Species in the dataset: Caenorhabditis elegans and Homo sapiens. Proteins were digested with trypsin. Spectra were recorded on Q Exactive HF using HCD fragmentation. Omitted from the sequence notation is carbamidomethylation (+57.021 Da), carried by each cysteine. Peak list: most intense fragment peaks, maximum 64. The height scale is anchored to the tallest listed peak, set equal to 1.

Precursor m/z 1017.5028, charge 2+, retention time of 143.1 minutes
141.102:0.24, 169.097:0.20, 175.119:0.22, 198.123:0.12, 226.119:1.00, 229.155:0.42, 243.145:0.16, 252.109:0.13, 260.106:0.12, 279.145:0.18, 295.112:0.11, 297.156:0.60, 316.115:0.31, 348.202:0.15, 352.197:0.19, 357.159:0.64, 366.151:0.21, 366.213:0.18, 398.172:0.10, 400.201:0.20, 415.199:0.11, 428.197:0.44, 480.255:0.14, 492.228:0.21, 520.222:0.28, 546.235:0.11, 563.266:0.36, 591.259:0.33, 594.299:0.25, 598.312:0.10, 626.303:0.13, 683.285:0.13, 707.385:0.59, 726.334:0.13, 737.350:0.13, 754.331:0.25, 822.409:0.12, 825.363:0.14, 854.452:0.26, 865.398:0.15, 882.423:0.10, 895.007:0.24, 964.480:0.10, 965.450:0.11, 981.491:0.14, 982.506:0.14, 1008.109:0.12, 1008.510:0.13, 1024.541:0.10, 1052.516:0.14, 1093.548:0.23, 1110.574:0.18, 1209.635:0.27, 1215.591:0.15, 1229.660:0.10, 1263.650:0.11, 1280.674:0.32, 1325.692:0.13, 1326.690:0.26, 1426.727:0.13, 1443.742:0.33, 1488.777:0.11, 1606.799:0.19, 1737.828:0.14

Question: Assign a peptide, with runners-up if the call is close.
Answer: APQMYYAVQQFLNNHPL [very high]

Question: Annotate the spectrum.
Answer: y2 (229.155); y3 (366.213); y4 (480.255); y5 (594.299); y6 (707.385); y7 (854.452); y8 (982.506); y9 (1110.574); y10 (1209.635); y11 (1280.674); y12 (1443.742); y13 (1606.799); y14 (1737.828); b2 (169.097); b3 (297.156); b4 (428.197); b5 (591.259); b6 (754.331); b7 (825.363); y3-H2O (348.202); y9-NH3 (1093.548); y11-NH3 (1263.650); y12-NH3 (1426.727); b3-H2O (279.145); a2 (141.102); a4 (400.201); a5 (563.266); internal-PQ-CO (198.123); internal-PQ (226.119); internal-NH (252.109); internal-QM (260.106); internal-MY (295.112); internal-PQM (357.159); internal-NNH (366.151); internal-YYA (398.172); internal-PQMY (520.222); internal-PQMYY (683.285)

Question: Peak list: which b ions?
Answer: b2, b3, b4, b5, b6 and b7.

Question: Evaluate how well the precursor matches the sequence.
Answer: The computed m/z is 1017.4987; the error is therefore +4.0 ppm.

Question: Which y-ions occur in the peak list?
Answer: y2, y3, y4, y5, y6, y7, y8, y9, y10, y11, y12, y13 and y14.